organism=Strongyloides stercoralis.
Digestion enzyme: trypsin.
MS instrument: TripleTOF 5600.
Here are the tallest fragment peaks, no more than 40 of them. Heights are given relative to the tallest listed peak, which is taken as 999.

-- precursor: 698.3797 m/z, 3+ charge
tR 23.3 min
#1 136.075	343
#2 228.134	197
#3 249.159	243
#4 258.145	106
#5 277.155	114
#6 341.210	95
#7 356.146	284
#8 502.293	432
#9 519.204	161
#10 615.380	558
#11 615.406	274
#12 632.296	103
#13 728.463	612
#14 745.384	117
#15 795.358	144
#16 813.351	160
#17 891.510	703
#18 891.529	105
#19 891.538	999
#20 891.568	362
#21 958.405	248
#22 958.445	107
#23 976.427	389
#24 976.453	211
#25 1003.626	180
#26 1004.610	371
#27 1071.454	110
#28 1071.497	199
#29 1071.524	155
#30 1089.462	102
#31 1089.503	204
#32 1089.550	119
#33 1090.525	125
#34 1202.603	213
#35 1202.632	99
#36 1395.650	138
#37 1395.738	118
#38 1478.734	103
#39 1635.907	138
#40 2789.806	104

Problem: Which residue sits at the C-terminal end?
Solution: K (lysine).

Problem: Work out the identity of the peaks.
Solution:
728.463: y6
615.380: y5
502.293: y4
976.427: b8
1004.610: y8
136.075: Imm-Y
356.146: internal PEE
958.405: b8-18
249.159: internal YL-28
1202.603: b10
1089.503: b9
1071.497: b9-18
228.134: internal LN
519.204: internal PEEY
813.351: b7
795.358: b7-18
1635.907: y13
277.155: internal YL
258.145: y2-17
891.529: y7
1478.734: b12

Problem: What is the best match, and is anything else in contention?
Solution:
1. ETLNPEEYLIYLINLQK (near certain)

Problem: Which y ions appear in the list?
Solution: y4, y5, y6, y7, y8 and y13.

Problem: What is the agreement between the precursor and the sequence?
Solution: By calculation the m/z is 698.3770, which means an error of +3.8 ppm.

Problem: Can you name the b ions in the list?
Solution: b7, b8, b9, b10 and b12.